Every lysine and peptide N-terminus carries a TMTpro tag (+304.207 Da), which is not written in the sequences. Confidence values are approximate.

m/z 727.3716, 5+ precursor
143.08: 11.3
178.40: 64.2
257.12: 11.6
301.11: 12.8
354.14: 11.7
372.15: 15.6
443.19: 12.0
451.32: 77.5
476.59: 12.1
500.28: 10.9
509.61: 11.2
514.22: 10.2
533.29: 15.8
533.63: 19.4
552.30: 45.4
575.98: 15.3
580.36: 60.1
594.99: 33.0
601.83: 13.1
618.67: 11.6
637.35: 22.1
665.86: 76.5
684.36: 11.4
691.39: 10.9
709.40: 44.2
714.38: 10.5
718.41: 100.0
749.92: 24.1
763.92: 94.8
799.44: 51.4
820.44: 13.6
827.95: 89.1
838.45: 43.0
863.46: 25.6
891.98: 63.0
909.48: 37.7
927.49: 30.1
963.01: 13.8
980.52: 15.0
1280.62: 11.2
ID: EILSGFHNAGPVAGAGAASGAAAAGGDAAAEEEK
Est. probability: 0.99
Error: -4.1 ppm
Matched intensity: 66%
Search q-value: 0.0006
Source protein: Large ribosomal subunit protein P1B (RPP1B, P10622)
Position in protein: 55-88
Species: Saccharomyces cerevisiae
Measured neutral mass: 3631.822 Da
Residues the ladder does not order: E1-N8, S19-A24, G25-A28
Explained peaks:
143.08: int AA
257.12: int AGAG
301.11: int AGGD
451.32: y_1
580.36: y_2
601.83: b_8++
637.35: b_9++
665.86: b_10++
691.39: y_3-H2O
709.40: y_3
714.38: b_11++
763.92: b_12++
799.44: b_13++
820.44: y_4-H2O
827.95: b_14++
838.45: y_4
863.46: b_15++
891.98: b_16++
909.48: y_5
927.49: b_17++
963.01: b_18++
980.52: y_6
1280.62: y_10

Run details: Organism: Saccharomyces cerevisiae. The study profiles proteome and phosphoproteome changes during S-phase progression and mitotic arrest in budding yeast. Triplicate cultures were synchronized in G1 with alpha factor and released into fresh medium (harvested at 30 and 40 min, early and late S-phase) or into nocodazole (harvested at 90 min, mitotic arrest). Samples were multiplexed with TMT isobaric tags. The sample: strain: W303; material: cells; genotype: wild type; medium: YEPD (yeast extract, peptone, glucose); method: TMT isobaric labelling. Digestion enzyme: trypsin. Fragmentation | HCD.